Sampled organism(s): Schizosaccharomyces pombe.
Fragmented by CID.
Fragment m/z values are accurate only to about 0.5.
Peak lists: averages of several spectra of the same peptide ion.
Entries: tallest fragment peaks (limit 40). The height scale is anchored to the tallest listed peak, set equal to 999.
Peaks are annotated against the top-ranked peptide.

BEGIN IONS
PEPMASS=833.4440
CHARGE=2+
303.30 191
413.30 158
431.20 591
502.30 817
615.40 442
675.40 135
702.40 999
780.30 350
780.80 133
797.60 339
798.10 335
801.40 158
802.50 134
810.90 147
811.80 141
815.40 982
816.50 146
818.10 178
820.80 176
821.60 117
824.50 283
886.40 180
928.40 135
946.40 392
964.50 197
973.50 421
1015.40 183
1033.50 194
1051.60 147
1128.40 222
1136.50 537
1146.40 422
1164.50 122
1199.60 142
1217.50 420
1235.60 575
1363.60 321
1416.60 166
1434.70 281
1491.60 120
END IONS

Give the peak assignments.
- y3, 303.30
- y5, 502.30
- y6, 615.40
- y7, 702.40
- y8, 815.40
- y9, 886.40
- y10, 973.50
- y11, 1136.50
- y12, 1235.60
- b7, 780.30
- b9, 964.50
- b10, 1051.60
- b11, 1164.50
- b13, 1363.60
- b14, 1434.70
- b15, 1491.60
- b9-H2O, 946.40
- b10-H2O, 1033.50
- b12-H2O, 1217.50
- b14-H2O, 1416.60
- b4-H2O or y4-H2O, 413.30
- y4 or b4, 431.20
- parent-H2O²⁺, 824.50
- y8+i, 816.50

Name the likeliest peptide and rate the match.
1. ESTIVYSALSLAQAGR: confident, 99%

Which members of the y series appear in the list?
y3, y5, y6, y7, y8, y9, y10, y11 and y12.